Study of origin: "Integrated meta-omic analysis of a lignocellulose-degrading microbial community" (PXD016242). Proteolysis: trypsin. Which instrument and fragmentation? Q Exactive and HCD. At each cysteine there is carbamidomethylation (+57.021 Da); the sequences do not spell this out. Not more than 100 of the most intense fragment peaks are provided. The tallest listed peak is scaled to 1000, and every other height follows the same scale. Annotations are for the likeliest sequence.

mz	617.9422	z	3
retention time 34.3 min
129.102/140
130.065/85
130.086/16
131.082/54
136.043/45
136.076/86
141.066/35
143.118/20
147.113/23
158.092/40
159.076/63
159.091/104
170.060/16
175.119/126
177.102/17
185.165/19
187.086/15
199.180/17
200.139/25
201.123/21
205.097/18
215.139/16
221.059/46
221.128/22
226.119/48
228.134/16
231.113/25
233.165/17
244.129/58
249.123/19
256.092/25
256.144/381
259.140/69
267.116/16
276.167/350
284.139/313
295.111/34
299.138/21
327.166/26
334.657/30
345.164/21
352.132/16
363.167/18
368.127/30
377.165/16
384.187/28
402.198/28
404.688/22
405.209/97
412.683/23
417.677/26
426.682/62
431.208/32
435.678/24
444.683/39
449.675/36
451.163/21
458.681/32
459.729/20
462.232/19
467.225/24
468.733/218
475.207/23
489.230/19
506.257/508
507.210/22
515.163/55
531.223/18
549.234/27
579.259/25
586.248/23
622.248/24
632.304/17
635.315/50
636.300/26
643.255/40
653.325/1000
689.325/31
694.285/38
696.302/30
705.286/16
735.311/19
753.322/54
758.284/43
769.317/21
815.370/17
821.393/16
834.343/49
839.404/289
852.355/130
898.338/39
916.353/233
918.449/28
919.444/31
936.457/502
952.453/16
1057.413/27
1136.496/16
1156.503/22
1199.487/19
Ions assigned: 653.33 y5; 506.26 y4; 936.46 y7; 256.14 internal PW-CO; 276.17 y2; 284.14 internal PW; 839.40 y6; 916.35 b8; 468.73 y7++; 852.36 b8-CH4SO; 175.12 y1; 159.09 W immonium; 405.21 y3; 259.14 y2-NH3; 159.08 b2; 244.13 internal DK; 515.16 internal M[Oxidation]FGM[Dioxidation]; 753.32 b7; 131.08 a2; 635.32 y5-H2O; 221.06 internal GM[Dioxidation]; 158.09 y1-NH3; 898.34 b8-H2O; 449.68 b8-H2O++; 141.07 b2-H2O; 295.11 internal M[Oxidation]F; 431.21 internal PWF; 458.68 b8++; 689.33 b7-CH4SO; 368.13 internal FGM[Dioxidation]; 696.30 b6; 402.20 b4; 918.45 y7-H2O; 384.19 b4-H2O; 549.23 b5; 327.17 y5++; 636.30 y5-NH3; 231.11 internal FT-H2O; 256.09 b3-H2O; 1156.50 y9; 507.21 b9++; 221.13 internal FT-CO; 459.73 y7-H2O++; 1199.49 b10; 735.31 b7-H2O; 489.23 y4-NH3; 249.12 internal FT; 531.22 b5-H2O; 205.10 internal FG; 632.30 b6-CH4SO; 177.10 internal FG-CO; 352.13 internal M[Oxidation]FG; 267.12 internal M[Oxidation]F-CO; 377.17 b7++; 821.39 y6-H2O
Peptide matches: {"GTDKM[Oxidation]FGM[Dioxidation]PWFTETR": "90%"}
Modified residues: oxidation on M5 and dioxidation on M8
Chemical formula: C81H118N20O26S2
Monoisotopic mass: 1850.7968 Da
Matched intensity: 80%
Bonds covered: 12 of 14
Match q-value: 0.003
From protein: Extracellular solute-binding protein family 1 (Cthe_1020, A3DE73)
Protein positions: 151-165
Residues the ladder does not order: G1-T2, D3-K4